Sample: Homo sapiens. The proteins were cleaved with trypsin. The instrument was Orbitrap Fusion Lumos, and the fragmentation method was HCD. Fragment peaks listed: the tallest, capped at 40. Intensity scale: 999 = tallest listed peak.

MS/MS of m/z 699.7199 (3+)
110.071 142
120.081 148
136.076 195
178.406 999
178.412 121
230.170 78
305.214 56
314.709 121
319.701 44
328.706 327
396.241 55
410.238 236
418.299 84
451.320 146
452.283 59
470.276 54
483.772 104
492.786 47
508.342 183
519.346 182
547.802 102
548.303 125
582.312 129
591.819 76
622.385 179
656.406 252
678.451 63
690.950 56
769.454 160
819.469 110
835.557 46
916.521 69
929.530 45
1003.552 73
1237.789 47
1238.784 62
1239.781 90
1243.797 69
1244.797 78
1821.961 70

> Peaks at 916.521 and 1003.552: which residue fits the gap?
The spacing comes out at 87.031. That corresponds to serine (S), residue mass 87.032.

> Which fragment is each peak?
451.320 y1 | 508.342 y2 | 622.385 y3 | 769.454 y4 | 916.521 y5 | 1003.552 y6 | 418.299 b1 | 519.346 b2 | 656.406 b3 | 328.706 b3++ | 819.469 b4 | 410.238 b4++ | 483.772 b5++ | 547.802 b6++ | 319.701 b3-H2O++ | 582.312 b7-H2O++ | 110.071 immonium H | 120.081 immonium F | 136.076 immonium Y | 305.214 intact tag | 548.303 b6++ isotope

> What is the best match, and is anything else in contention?
[+304.2071]-LTHYFQSFFNGK[+304.2071]
Posterior probability: 0.99

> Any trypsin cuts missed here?
Zero.

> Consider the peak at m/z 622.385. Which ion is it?
Ion y3 is the peak at m/z 622.385: the last 3 residues (NGK), charge 1+.

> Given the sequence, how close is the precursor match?
We calculate m/z 699.7186, so the error is +1.8 ppm.